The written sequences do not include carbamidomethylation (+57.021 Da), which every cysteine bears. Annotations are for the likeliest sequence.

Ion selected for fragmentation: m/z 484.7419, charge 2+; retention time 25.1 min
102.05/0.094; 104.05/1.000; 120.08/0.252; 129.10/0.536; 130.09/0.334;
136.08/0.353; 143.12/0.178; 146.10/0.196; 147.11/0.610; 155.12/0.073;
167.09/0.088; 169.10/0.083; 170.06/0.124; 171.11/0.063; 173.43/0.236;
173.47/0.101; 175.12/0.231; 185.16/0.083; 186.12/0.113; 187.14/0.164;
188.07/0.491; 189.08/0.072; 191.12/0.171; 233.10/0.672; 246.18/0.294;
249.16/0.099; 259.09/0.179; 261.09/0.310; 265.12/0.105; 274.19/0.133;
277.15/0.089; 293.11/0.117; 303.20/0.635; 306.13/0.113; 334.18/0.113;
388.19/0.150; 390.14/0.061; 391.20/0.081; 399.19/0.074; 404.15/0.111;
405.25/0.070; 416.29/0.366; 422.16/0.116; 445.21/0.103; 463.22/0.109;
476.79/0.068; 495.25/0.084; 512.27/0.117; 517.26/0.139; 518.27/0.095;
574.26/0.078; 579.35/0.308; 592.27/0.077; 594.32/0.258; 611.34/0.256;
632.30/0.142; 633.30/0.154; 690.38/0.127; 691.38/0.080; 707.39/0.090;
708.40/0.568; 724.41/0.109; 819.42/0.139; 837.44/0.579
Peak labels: y1 +K (147.11) | y2 +V (246.18) | y3 +G (303.20) | y4 +L (416.29) | y5 +Y (579.35) | y6 +E (708.40) | y7 +E (837.44) | b2 +ME (261.09) | b3 +E (390.14) | y1-H2O (129.10) | y1-NH3 (130.09) | y6-H2O (690.38) | a2 (233.10) | int YL-CO (249.16) | int EE (259.09) | int EY-CO (265.12) | int YL (277.15) | int EY (293.11) | int YLG (334.18) | int EEY-H2O (404.15) | int EEY (422.16) | int EYLG (463.22) | imm(E) (102.05) | imm(M) (104.05) | imm(Y) (136.08)
Putative IDs: {"MEEYLGVK": "99%"}
Modified residues: none
Molecular formula: C43H69N9O14S
Theoretical neutral mass: 967.4685 Da
Share of listed intensity explained: 60%
Residues whose order the peaks leave open: none

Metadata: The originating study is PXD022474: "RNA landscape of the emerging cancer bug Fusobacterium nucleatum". Material from Fusobacterium nucleatum subsp. nucleatum ATCC 23726 was analysed. Sample conditions: strain: ATCC 23726. Peptides were produced with trypsin as the protease. Measured on Orbitrap Fusion (HCD).